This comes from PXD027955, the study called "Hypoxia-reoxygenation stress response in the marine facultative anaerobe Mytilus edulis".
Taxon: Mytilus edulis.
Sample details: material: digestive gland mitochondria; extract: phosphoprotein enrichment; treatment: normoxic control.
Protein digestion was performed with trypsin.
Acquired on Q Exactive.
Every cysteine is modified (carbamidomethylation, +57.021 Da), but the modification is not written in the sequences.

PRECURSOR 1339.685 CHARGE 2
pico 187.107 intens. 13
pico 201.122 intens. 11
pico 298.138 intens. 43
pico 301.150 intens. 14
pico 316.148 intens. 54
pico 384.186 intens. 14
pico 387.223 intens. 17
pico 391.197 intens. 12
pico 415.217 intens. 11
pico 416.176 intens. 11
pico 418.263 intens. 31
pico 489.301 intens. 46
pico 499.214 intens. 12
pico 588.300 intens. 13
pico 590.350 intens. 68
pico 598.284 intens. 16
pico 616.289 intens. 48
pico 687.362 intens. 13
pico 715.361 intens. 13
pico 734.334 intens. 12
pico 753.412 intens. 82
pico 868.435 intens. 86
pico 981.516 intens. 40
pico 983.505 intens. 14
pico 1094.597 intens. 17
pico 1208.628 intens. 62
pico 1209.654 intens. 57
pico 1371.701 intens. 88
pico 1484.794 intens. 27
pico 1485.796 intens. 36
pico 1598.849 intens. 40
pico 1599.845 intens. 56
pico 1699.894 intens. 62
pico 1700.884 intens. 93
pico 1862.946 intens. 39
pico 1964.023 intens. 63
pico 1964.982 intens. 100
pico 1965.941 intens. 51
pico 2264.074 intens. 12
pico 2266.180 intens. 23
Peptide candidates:
#1 VTDVSGGVTYTNLYNLLDYTAGTLK | high, 99%
PTMs: none
Formula: C120H188N28O41
Monoisotopic mass: 2677.3487 Da
Intensity explained: 76%
Cleavages seen: 17 of 24
Observed mass: 2677.355 Da
Fragment annotation: 187.107 = internal VS | 201.122 = b2 | 298.138 = b3-H2O | 301.150 = internal VSGG | 316.148 = b3 | 387.223 = a4 | 391.197 = internal NLY | 415.217 = b4 | 418.263 = y4 | 489.301 = y5 | 588.300 = a7 | 590.350 = y6 | 598.284 = b7-H2O | 616.289 = b7 | 687.362 = a8 | 715.361 = b8 | 753.412 = y7 | 868.435 = y8 | 981.516 = y9 | 1094.597 = y10 | 1371.701 = y12 | 1484.794 = y13 | 1485.796 = y13 M+1 | 1598.849 = y14 | 1599.845 = y14 M+1 | 1699.894 = y15 | 1700.884 = y15 M+1 | 1862.946 = y16 | 1964.023 = y17